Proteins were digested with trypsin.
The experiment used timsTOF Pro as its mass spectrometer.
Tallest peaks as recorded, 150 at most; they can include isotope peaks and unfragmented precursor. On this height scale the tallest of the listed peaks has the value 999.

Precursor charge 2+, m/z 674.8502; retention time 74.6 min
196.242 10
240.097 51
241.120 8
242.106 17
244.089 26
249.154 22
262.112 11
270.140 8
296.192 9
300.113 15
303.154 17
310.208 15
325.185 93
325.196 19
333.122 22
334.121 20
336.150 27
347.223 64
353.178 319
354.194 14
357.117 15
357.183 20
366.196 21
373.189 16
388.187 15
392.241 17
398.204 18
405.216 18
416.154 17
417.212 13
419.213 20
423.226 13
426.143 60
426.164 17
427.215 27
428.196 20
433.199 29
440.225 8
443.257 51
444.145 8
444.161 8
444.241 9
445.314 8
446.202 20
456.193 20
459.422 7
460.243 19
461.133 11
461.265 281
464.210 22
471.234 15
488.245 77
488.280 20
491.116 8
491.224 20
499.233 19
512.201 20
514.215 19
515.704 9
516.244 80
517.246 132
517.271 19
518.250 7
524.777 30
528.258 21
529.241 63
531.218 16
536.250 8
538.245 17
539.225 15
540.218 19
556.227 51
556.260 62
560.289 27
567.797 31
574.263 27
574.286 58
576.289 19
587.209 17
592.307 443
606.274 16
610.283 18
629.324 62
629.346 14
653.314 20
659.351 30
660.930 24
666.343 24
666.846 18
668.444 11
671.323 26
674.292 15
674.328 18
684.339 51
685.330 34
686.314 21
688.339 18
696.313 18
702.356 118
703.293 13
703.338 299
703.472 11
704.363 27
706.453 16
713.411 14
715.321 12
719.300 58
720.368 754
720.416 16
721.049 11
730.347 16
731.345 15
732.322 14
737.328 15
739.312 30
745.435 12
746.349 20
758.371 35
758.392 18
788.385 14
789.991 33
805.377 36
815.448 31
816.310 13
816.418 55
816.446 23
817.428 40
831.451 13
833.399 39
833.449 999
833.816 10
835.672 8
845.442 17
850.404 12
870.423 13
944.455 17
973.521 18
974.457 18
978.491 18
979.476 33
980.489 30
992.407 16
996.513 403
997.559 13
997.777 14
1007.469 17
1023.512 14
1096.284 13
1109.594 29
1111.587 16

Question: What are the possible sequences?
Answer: {"[Gln->pyro-Glu]-QQLYLQMNSLK": "99%"}

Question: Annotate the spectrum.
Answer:
347.223 y3 +SLK
461.265 y4 +N
592.307 y5 +M
720.368 y6 +Q
833.449 y7 +L
996.513 y8 +Y
1109.594 y9 +L
240.097 b2 +[Gln->pyro-Glu]-QQ
353.178 b3 +L
516.244 b4 +Y
629.324 b5 +L
443.257 y4-H2O
444.241 y4-NH3
702.356 y6-H2O
703.338 y6-NH3
815.448 y7-H2O
816.418 y7-NH3
978.491 y8-H2O
979.476 y8-NH3
336.150 b3-NH3
870.423 b7-H2O
325.185 a3
488.245 a4
666.343 parent-NH3++
333.122 internal-MNS
373.189 internal-LQM
446.202 internal-MNSL
536.250 internal-YLQM
666.846 parent-NH3++ isotope
816.446 y7-H2O isotope
817.428 y7-NH3 isotope